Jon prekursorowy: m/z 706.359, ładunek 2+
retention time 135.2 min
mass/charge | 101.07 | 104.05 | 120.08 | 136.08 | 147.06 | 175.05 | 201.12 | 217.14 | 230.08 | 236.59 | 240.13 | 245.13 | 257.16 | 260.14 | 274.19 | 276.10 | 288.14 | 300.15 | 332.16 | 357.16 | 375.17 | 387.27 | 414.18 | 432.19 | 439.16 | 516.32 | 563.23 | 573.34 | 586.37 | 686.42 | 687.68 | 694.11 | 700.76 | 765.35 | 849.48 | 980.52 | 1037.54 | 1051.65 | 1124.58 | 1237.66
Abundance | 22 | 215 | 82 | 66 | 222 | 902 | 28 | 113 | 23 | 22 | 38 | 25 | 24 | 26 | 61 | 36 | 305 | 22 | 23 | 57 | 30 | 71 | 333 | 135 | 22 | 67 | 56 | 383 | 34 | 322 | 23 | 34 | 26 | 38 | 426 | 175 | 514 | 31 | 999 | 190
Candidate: [Carbamyl]-MISGMYLGEIVR
Probability: 0.90
PTMs: carbamylation on the N-terminus
Matched intensity: 91%
Bond coverage: 10 of 11
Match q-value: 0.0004
Observed mass: 1410.703 Da
Labelled peaks: 104.05 (imm. M), 136.08 (imm. Y), 147.06 (a1+), 175.05 (b1+), 201.12 (internal IS), 257.16 (y2-NH3+), 260.14 (a2+), 274.19 (y2+), 276.10 (internal SGM), 288.14 (b2+), 300.15 (internal LGE), 357.16 (b3-H2O+), 375.17 (b3+), 387.27 (y3+), 414.18 (b4-H2O+), 432.19 (b4+), 516.32 (y4+), 563.23 (b5+), 573.34 (y5+), 686.42 (y6+), 849.48 (y7+), 980.52 (y8+), 1037.54 (y9+), 1124.58 (y10+), 1237.66 (y11+)

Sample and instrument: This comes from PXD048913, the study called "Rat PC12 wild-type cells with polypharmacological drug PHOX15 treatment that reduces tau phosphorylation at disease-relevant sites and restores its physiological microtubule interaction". The sample originates from Rattus norvegicus. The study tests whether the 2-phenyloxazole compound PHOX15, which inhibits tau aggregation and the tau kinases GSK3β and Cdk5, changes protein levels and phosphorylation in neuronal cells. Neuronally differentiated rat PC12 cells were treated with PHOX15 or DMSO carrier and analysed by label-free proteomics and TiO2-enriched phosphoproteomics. The proteins had been digested by trypsin. Spectra from Q Exactive.